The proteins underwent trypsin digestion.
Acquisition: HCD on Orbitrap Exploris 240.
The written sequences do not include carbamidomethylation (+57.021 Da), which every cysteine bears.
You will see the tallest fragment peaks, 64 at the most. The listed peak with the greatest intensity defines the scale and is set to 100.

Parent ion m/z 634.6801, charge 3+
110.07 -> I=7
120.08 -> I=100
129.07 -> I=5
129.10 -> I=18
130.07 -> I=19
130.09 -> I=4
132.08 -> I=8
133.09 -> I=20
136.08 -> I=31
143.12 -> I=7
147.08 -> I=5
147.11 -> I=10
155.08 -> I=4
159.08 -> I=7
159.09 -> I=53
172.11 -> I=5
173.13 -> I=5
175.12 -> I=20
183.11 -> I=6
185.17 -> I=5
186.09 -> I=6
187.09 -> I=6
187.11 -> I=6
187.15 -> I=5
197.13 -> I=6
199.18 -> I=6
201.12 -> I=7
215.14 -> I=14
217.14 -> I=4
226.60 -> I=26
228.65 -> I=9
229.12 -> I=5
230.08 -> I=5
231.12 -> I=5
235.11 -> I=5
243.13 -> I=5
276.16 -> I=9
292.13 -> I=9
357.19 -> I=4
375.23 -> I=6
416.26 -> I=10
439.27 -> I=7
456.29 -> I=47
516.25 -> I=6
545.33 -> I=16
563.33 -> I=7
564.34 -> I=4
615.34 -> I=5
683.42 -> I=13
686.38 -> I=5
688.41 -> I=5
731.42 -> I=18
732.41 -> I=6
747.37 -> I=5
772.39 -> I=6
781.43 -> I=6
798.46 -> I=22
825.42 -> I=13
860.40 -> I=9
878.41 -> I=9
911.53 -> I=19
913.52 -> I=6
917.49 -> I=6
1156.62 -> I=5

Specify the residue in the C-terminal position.
R, that is, arginine.

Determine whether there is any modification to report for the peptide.
No modification to report.

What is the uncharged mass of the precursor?
Multiplying (m/z − 1.00728) by 3 gives a neutral mass of 1901.018 Da.

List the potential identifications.
1. ELYQVNMILDNLPALR | 99%

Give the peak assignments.
456.29 y4; 136.08 imm. Y; 798.46 y7; 175.12 y1; 911.53 y8; 215.14 a2; 683.42 y6; 878.41 b7; 228.65 y4 2+; 860.40 b7-H2O; 439.27 y4-NH3; 781.43 y7-NH3; 516.25 b4-H2O; 243.13 b2; 747.37 b6